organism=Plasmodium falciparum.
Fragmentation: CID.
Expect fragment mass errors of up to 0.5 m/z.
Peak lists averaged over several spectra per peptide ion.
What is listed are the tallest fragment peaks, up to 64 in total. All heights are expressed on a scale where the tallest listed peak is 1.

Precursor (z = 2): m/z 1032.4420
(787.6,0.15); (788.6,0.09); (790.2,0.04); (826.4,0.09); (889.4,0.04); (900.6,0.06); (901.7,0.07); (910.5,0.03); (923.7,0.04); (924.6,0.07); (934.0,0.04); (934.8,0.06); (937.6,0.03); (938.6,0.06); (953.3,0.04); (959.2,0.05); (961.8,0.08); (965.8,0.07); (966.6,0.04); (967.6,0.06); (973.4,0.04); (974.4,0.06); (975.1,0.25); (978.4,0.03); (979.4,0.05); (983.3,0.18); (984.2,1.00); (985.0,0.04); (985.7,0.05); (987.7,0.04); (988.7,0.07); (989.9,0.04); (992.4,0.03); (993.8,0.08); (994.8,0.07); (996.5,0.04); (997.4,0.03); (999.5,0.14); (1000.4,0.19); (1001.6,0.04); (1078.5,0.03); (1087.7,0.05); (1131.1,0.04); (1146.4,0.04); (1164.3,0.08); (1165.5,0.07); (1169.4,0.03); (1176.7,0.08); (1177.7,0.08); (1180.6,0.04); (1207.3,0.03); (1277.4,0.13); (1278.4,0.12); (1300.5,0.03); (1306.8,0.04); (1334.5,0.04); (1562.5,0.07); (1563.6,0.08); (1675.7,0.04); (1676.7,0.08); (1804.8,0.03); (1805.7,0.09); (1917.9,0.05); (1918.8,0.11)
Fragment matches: {"y7": 787.6, "y8 +I": 900.6, "y10 +FE": 1176.7, "b9": 1164.3, "b10 +I": 1277.4, "b11 +G": 1334.5, "b13 +DI": 1562.5, "b15 +LE": 1804.8, "b16 +I": 1917.9, "b7-H3PO4": 790.2, "b9-H2O": 1146.4, "prec-H3PO4 2+": 983.3, "y7 isotope": 788.6, "b9 isotope": 1165.5, "b10 isotope": 1278.4, "b13 isotope": 1563.6}
Likeliest peptide: [Acetyl]-M[Oxidation]TGS[Phospho]DEEFEIGDILEIK
Probability: 0.60
Not ruled out: [Acetyl]-M[Oxidation]T[Phospho]GSDEEFEIGDILEIK, 0.40
The doubt is over which residue is modified.